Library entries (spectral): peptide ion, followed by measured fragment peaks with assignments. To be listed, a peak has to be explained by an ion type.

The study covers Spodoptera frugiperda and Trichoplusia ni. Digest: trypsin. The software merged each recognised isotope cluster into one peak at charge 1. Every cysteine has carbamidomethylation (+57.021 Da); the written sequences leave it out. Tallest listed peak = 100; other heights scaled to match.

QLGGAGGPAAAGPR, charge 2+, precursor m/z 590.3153
129.066	13	int. GA
175.119	7	y1+
214.155	52	a2+
224.139	19	b2-H2O+
225.123	17	b2-NH3+
242.150	11	b2+
282.144	23	b3-NH3+
329.193	12	y3+
339.166	32	b4-NH3+
400.230	14	y4+
410.202	9	b5-NH3+
467.224	8	b6-NH3+
471.268	13	y5+
639.357	42	y7+
696.379	27	y8+
753.400	69	y9+
824.437	14	y10+
881.459	18	y11+
938.480	100	y12+
Confidence in the match: confident

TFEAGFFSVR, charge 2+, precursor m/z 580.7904
120.081	70	imm F
158.092	7	y1-NH3+
175.119	37	y1+
221.128	100	a2+
231.113	17	b2-H2O+
249.123	42	b2+
257.160	6	y2-NH3+
259.108	12	int. FE-H2O
274.187	6	y2+
277.118	8	int. FE
508.289	10	y4+
655.358	6	y5+
712.377	22	y6+
783.413	34	y7+
894.448	7	y8-H2O+
912.457	45	y8+
Confidence in the match: confident

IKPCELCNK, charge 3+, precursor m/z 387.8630
129.102	100	y1-H2O+
130.086	16	y1-NH3+
133.043	10	imm C(cam)
147.113	20	y1+
244.129	5	y2-NH3+
261.156	10	y2+
421.186	15	y3+
460.697	10	y7++
500.217	6	int. PCEL
534.271	8	y4+
663.313	5	y5+
823.336	11	y6+
920.395	14	y7+
1031.467	8	y8-NH3+
1048.492	16	y8+
Confidence in the match: confident